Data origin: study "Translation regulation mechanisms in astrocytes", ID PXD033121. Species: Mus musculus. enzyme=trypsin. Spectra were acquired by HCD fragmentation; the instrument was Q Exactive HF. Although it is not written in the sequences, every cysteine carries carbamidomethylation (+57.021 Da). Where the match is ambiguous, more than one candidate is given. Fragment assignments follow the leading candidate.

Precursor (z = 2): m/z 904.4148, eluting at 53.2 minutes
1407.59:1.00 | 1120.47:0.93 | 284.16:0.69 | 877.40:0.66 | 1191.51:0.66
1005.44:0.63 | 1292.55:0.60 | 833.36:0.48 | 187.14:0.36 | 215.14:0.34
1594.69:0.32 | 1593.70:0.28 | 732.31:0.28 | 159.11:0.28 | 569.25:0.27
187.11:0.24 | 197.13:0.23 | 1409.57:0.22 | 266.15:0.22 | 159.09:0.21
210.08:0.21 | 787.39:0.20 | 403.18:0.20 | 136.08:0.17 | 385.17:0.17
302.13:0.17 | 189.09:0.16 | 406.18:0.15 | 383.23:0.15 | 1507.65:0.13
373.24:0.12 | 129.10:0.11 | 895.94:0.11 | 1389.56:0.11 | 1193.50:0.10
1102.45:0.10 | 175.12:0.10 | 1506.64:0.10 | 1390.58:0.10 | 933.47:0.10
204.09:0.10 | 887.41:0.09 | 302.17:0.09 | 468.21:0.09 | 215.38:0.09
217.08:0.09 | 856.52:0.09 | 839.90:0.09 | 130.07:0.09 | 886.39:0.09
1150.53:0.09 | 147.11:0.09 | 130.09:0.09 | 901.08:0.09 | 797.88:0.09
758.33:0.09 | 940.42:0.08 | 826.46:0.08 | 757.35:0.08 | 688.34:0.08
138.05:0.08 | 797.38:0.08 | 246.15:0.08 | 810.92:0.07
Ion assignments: y1 +R 175.12, y2 +A 246.15, y3 +C 406.18, y4 +Y 569.25, y5 +Y 732.31, y6 +T 833.36, y8 +TA 1005.44, y9 +D 1120.47, y10 +A 1191.51, y11 +T 1292.55, y12 +D 1407.59, y13 +V 1506.64, y14 +S 1593.70, b2 +IT 215.14, b3 +S 302.17, b7 688.34, y7-H2O 886.39, y9-H2O 1102.45, y12-H2O 1389.56, y12-NH3 1390.58, b2-H2O 197.13, b3-H2O 284.16, b4-H2O 383.23, a2 187.14, internal-SV-CO 159.11, internal-SV 187.11, internal-TS 189.09, internal-DT 217.08, internal-SVD 302.13, internal-TSVD 403.18, Imm-Y 136.08, y13 iso1 1507.65, y14 iso1 1594.69
Peptide: ITSVDTADTATYYCAR
Probability: 0.99
Modified residues: only the fixed ones; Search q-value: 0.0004; From protein: Immunoglobulin heavy variable V8-12 (Ighv8-12, A0A0G2JDE1); Location: 103-118; Organism: Mus musculus; Observed mass: 1806.815 Da; Residues whose order the peaks leave open: I1-T2, T9-A10